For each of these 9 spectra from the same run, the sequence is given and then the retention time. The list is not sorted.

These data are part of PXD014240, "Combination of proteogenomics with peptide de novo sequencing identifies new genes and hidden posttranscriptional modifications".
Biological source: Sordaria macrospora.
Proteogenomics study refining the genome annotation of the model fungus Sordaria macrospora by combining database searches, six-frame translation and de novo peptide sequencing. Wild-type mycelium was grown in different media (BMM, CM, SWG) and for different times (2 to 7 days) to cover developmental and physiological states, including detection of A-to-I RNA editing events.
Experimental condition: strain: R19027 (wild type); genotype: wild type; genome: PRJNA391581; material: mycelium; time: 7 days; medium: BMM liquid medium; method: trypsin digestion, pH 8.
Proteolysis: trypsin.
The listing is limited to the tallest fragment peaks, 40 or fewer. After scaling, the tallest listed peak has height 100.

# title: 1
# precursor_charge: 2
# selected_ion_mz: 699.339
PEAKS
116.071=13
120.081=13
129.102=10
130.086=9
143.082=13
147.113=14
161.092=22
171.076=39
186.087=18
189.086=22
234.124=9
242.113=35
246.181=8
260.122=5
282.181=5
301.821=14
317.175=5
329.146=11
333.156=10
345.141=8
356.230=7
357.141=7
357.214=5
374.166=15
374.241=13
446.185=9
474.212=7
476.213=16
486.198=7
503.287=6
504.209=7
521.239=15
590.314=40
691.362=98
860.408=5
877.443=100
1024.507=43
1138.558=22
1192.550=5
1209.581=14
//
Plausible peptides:
1) STANFWTSEQVK (almost certain)
Fragment annotation:
ion	m/z
y1	147.113
y2	246.181
y3	374.241
y4	503.287
y5	590.314
y6	691.362
y7	877.443
y8	1024.507
y9	1138.558
y10	1209.581
b2	189.086
b3	260.122
b4	374.166
b5	521.239
y1-18	129.102
y1-17	130.086
y3-18	356.230
y3-17	357.214
y7-17	860.408
y10-17	1192.550
b2-18	171.076
b3-18	242.113
b4-17	357.141
b5-17	504.209
a2	161.092
internal AN	186.087
internal ANF	333.156
internal SEQ	345.141
internal TSEQ	446.185
imm. F	120.081
RT (min): 41.3

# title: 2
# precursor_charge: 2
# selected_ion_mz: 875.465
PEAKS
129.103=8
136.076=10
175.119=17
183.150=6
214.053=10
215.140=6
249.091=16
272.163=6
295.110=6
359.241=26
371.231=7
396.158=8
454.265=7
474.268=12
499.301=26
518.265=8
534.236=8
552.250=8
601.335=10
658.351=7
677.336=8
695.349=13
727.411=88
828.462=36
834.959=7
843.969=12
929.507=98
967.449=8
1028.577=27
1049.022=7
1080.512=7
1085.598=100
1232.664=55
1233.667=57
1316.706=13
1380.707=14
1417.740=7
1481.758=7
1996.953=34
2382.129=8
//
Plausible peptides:
1) VGITM(+15.99)FGVTTPGVDAIR (almost certain)
Fragment annotation:
ion	m/z
y1	175.119
y3	359.241
y4	474.268
y7	727.411
y8	828.462
y9	929.507
y10	1028.577
y11	1085.598
y12	1232.664
b4	371.231
b5	518.265
b5-64	454.265
b6-64	601.335
a2	129.103
internal IT	215.140
internal TM(+15.99)	249.091
internal GIT	272.163
internal M(+15.99)F	295.110
internal TM(+15.99)F	396.158
y12 13C	1233.667
RT (min): 68.4

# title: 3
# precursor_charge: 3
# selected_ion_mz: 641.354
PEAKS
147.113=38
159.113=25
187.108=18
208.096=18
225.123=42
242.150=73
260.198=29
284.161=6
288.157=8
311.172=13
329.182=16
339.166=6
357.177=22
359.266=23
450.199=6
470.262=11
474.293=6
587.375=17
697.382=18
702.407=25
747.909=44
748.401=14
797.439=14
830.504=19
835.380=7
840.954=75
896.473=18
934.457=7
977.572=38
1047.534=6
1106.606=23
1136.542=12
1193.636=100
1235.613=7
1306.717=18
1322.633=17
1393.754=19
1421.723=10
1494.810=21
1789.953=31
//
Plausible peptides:
1) LQSVTSLSEFKDLDVLK (almost certain)
Fragment annotation:
ion	m/z
y1	147.113
y2	260.198
y3	359.266
y4	474.293
y5	587.375
y6	702.407
y7	830.504
y8	977.572
y9	1106.606
y10	1193.636
y11	1306.717
y12	1393.754
y12^2+	697.382
y13	1494.810
y13^2+	747.909
y14^2+	797.439
y15^2+	840.954
b2	242.150
b3	329.182
y16-17^2+	896.473
b2-17	225.123
b3-18	311.172
internal SV-28	159.113
internal SV	187.108
internal SVT	288.157
RT (min): 69.1

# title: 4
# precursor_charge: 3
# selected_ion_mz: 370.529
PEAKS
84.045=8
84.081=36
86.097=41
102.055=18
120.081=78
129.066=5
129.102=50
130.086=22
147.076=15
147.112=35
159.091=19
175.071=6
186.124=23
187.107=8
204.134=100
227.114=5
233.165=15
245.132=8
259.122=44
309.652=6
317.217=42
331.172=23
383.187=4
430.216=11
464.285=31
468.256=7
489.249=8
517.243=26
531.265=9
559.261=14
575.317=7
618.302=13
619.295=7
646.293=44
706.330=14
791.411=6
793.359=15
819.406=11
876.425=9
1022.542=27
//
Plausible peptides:
1) SSRWEFLGK (almost certain)
Fragment annotation:
ion	m/z
y1	147.112
y2	204.134
y3	317.217
y4	464.285
y7^2+	468.256
y8	1022.542
b2	175.071
b3	331.172
b5	646.293
b6	793.359
y1-18	129.102
y1-17	130.086
y2-18	186.124
y2-17	187.107
y5-18	575.317
a2	147.076
a5	618.302
internal SRW	430.216
internal SRWE	559.261
internal RWEF	619.295
imm. E-18	84.045
imm. K-17	84.081
imm. L/I	86.097
imm. E	102.055
imm. F	120.081
imm. W	159.091
RT (min): 32.6

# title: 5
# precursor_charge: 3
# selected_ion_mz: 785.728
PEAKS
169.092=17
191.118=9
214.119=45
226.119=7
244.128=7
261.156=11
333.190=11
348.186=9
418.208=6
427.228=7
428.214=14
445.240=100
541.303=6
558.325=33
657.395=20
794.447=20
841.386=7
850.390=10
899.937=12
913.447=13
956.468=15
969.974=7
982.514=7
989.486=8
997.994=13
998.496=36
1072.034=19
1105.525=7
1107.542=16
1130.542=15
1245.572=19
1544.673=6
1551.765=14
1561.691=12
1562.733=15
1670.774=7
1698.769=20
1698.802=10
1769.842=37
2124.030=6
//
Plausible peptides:
1) AAAFGIGRPSSDDQSTHVLPSNK (almost certain)
Fragment annotation:
ion	m/z
y2	261.156
y3	348.186
y4	445.240
y5	558.325
y6	657.395
y7	794.447
y9	982.514
y19^2+	997.994
b3	214.119
b5	418.208
b12	1130.542
b13	1245.572
b17	1698.769
y2-17	244.128
y4-18	427.228
y4-17	428.214
y5-17	541.303
y19-17^2+	989.486
y20-18	2124.030
b11-17	998.496
b16-17	1544.673
b17-17^2+	841.386
a17	1670.774
RT (min): 33.7

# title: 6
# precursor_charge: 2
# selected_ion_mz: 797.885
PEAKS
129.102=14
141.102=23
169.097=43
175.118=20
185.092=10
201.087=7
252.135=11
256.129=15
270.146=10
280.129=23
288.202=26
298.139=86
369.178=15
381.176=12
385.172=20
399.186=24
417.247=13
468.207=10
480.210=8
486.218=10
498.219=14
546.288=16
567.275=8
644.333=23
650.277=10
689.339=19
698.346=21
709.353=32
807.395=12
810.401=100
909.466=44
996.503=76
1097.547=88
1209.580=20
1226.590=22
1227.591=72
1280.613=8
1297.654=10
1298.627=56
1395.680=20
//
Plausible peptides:
1) (+42.01)-ASPAETSVTYEELR (almost certain)
Fragment annotation:
ion	m/z
y1	175.118
y2	288.202
y3	417.247
y4	546.288
y5	709.353
y6	810.401
y7	909.466
y8	996.503
y9	1097.547
y10	1226.590
b2	201.087
b3	298.139
b4	369.178
b5	498.219
y11-17	1280.613
y12-17^2+	689.339
b3-18	280.129
b5-18	480.210
a3	270.146
internal PA-28	141.102
internal PA	169.097
internal SP	185.092
internal SPA	256.129
internal SPAE	385.172
internal PAET	399.186
internal PAETS	486.218
RT (min): 58.2

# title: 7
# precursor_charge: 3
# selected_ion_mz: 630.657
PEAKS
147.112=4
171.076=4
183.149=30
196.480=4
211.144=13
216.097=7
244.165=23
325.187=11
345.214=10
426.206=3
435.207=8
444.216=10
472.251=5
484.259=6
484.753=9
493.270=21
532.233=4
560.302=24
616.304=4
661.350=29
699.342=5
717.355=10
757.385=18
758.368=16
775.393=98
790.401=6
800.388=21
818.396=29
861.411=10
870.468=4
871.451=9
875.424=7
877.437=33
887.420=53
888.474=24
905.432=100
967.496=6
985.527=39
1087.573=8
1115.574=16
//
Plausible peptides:
1) DSLRGSTTSPLNTSQTPK (almost certain)
Fragment annotation:
ion	m/z
y1	147.112
y2	244.165
y3	345.214
y5	560.302
y6	661.350
y7	775.393
y8	888.474
y9	985.527
y9^2+	493.270
b4	472.251
b6	616.304
b7	717.355
b8	818.396
b9	905.432
b11	1115.574
y7-18	757.385
y7-17	758.368
y8-18	870.468
y8-17	871.451
y9-18^2+	484.259
y9-17^2+	484.753
b7-18	699.342
b8-18	800.388
b9-18	887.420
b9-18^2+	444.216
a8	790.401
a9	877.437
a11	1087.573
internal PL-28	183.149
internal PL	211.144
internal NT	216.097
internal PLN	325.187
RT (min): 24.9

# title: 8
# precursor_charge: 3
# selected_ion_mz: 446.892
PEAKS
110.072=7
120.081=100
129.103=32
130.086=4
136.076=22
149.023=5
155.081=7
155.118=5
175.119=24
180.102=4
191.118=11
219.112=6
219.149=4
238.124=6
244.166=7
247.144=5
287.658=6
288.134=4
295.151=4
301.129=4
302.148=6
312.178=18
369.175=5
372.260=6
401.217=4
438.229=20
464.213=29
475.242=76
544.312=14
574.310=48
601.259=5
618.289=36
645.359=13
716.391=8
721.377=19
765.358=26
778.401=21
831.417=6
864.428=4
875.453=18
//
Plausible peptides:
1) KYGDPGFVYHR (almost certain)
Fragment annotation:
ion	m/z
y1	175.119
y2	312.178
y3	475.242
y3^2+	238.124
y4	574.310
y4^2+	287.658
y5	721.377
y6	778.401
y7	875.453
y7^2+	438.229
b4	464.213
b6	618.289
b7	765.358
b8	864.428
y2-17	295.151
b6-17	601.259
internal PG	155.081
internal FV-28	219.149
internal FV	247.144
internal YH	301.129
internal PGF	302.148
internal PGFV	401.217
imm. H	110.072
imm. F	120.081
imm. Y	136.076
RT (min): 18.8

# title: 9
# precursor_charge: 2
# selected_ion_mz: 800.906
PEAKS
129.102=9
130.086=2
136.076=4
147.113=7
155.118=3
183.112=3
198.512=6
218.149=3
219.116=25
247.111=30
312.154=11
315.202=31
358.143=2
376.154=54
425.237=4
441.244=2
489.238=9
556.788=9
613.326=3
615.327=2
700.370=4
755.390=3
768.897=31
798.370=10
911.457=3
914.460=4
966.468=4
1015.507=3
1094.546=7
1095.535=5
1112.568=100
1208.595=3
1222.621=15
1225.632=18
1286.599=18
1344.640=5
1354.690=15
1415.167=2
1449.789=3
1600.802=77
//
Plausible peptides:
1) M(+15.99)VELPTDVNRDPAK (almost certain)
Fragment annotation:
ion	m/z
y1	147.113
y2	218.149
y3	315.202
y6	700.370
y8	914.460
y9	1015.507
y10	1112.568
y10^2+	556.788
y11	1225.632
y11^2+	613.326
y12	1354.690
b2	247.111
b3	376.154
b4	489.238
b11	1286.599
y1-18	129.102
y1-17	130.086
y10-18	1094.546
y10-17	1095.535
b2-64	183.112
b3-64	312.154
b3-18	358.143
b4-64	425.237
a2	219.116
p-64^2+	768.897
p	1600.802
RT (min): 30.9